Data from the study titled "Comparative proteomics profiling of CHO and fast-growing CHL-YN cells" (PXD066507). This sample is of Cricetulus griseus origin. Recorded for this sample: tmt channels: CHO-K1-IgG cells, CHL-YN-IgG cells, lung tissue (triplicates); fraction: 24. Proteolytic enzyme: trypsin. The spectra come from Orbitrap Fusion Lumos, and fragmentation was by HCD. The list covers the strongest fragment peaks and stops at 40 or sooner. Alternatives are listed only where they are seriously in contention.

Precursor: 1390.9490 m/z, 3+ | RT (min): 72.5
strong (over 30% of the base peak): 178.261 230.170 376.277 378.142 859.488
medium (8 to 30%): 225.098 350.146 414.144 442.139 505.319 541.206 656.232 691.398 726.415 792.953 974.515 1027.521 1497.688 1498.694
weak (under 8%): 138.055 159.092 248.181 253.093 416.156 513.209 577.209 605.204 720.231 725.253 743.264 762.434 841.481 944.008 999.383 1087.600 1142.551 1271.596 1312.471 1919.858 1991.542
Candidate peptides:
1. [Acetyl]-M[Oxidation]DHYDSQQTNDYMQPEEDWDRDLLLDPAWEK[TMT6plex] (prob. 90%)
Modified residues: acetylation on the N-terminus, oxidation on M1 and a TMT 6/10/11-plex tag on K31
Formula: C178[13C]4H261N44[15N]O64S2
Precursor error: +3.7 ppm
Bonds covered: 11 of 30
Fragment ions: y5 = 859.488, intact tag = 230.170, b3-CH4SO = 378.142, y1 = 376.277, b5-CH4SO = 656.232, y3 = 691.398, b3 = 442.139, a3 = 414.144, y2 = 505.319, b4-CH4SO = 541.206, y6 = 974.515, y11^2 = 792.953, b8-CH4SO = 999.383, b5 = 720.231, DHY internal = 416.156, b4 = 605.204, a4 = 577.209, y4 = 762.434, b6-CH4SO = 743.264, y7 = 1087.600, y5-H2O = 841.481, immonium W = 159.092